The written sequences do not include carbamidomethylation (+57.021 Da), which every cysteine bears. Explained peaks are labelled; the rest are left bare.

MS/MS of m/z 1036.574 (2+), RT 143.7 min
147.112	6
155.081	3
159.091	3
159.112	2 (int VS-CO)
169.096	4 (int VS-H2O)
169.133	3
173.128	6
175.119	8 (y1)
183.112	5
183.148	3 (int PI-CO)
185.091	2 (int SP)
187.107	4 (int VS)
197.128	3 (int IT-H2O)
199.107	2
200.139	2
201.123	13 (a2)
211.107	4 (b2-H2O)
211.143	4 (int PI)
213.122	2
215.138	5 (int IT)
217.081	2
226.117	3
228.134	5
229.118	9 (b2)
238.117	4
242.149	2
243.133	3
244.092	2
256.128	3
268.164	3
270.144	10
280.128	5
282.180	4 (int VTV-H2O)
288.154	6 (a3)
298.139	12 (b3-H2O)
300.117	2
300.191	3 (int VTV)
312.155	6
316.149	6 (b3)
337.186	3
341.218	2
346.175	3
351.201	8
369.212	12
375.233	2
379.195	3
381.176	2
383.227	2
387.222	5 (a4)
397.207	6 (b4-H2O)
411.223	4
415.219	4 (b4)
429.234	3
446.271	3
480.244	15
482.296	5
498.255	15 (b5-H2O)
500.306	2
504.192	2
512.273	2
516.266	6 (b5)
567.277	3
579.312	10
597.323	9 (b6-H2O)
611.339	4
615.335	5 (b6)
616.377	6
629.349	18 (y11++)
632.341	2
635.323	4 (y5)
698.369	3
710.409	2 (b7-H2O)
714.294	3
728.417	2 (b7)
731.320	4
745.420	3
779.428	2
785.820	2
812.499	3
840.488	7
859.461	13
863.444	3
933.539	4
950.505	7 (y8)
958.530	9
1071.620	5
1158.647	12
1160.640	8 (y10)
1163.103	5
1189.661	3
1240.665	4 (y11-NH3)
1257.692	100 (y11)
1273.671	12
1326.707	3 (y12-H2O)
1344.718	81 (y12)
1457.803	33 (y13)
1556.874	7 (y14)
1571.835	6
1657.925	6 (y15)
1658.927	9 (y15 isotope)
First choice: EVSVTVLSPPITTLFQGQR
Conf.: about even
Lower-ranked matches: EVSVTVISPPITTLFQGQR - about even
The I/L forms fit the peaks equally well.

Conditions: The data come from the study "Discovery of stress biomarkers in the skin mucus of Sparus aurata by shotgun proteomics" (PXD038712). The specimen is from Sparus aurata. The sample: material: skin mucus; treatment: repeated net-handling. The peptides result from digestion with trypsin. Instrument of acquisition: Q Exactive.